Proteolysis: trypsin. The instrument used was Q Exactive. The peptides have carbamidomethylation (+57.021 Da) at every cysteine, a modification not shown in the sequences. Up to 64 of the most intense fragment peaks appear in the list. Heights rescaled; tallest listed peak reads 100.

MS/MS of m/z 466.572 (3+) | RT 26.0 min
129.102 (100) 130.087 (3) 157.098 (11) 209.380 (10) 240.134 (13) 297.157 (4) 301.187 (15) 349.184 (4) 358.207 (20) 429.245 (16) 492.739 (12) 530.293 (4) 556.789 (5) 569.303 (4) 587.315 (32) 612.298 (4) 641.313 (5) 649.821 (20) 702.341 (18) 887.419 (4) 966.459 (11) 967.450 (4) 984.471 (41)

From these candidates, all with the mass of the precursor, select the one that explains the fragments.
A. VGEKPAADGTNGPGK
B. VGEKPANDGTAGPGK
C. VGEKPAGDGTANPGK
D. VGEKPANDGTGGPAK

B, VGEKPANDGTAGPGK.

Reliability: very high, 99%
Fragment annotation:
  301.19 y3
  358.21 y4
  429.25 y5
  530.29 y6
  587.32 y7
  702.34 y8
  887.42 y10
  984.47 y11
  492.74 y11++
  556.79 y12++
  649.82 y14++
  157.10 b2
  130.09 y1-NH3
  569.30 y7-H2O
  966.46 y11-H2O
  967.45 y11-NH3
  612.30 y13-H2O++
  641.31 y14-NH3++
  129.10 a2